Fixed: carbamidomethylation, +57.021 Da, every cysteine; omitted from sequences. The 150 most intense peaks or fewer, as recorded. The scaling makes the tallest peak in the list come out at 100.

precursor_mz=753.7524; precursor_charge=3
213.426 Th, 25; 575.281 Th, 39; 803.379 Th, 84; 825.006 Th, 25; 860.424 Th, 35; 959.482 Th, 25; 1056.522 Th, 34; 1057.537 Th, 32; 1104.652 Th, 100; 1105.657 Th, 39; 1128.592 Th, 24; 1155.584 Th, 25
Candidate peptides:
1. RADAGGGAFPVGVPVTHTIPALR (about even)
Neutral mass: 2258.235 Da
Labelled peaks:
* 1104.652 = y10
* 803.379 = b9
* 1105.657 = y10 13C
* 1056.522 = b12
* 1155.584 = b13

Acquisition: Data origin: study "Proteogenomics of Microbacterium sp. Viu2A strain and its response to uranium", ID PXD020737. This sample is of Microbacterium sp. origin. Experimental condition: strain: Viu2A. Proteins were subjected to digestion with trypsin. These spectra were measured on Q Exactive HF.